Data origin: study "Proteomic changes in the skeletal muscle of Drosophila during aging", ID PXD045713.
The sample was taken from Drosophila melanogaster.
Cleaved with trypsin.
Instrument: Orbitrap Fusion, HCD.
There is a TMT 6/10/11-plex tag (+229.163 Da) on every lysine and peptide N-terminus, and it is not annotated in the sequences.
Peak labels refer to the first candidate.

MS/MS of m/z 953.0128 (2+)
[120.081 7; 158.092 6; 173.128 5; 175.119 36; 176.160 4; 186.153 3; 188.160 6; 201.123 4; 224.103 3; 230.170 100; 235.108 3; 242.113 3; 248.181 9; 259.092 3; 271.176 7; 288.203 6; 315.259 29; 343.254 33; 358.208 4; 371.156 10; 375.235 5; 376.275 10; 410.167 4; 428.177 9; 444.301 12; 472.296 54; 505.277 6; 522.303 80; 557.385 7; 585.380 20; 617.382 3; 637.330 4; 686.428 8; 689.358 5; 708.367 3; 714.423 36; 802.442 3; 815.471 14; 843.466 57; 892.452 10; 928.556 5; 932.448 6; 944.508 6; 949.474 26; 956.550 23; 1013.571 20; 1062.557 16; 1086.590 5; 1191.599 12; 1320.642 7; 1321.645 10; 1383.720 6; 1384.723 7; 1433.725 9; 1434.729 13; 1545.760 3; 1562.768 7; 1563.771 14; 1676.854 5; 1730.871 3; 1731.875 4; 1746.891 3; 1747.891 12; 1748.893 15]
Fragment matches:
y1 +R: 175.119
y2 +I: 288.203
y3 +S: 375.235
y4 +F: 522.303
y5 +D: 637.330
y6 +A: 708.367
y8 +PS: 892.452
y9 +G: 949.474
y10 +I: 1062.557
y11 +E: 1191.599
y12 +E: 1320.642
y13 +L: 1433.725
y14 +E: 1562.768
b1 +I: 343.254
b2 +E: 472.296
b3 +L: 585.380
b4 +E: 714.423
b5 +E: 843.466
b6 +I: 956.550
b7 +G: 1013.571
b11: 1383.720
y1-NH3: 158.092
y2-NH3: 271.176
y3-NH3: 358.208
y4-NH3: 505.277
y9-NH3: 932.448
a1: 315.259
a2: 444.301
a3: 557.385
a4: 686.428
a5: 815.471
a6: 928.556
int SI-CO: 173.128
int SI: 201.123
int GPS-H2O: 224.103
int FS: 235.108
int GPS: 242.113
int EE: 259.092
int PSAD: 371.156
imm(F): 120.081
cleaved tag: 230.170
y12 isotope: 1321.645
b11 isotope: 1384.723
y13 isotope: 1434.729
ID: IELEEIGPSADFSIR, confident
Cleavages seen: 13 of 14; Neutral mass: 1904.011 Da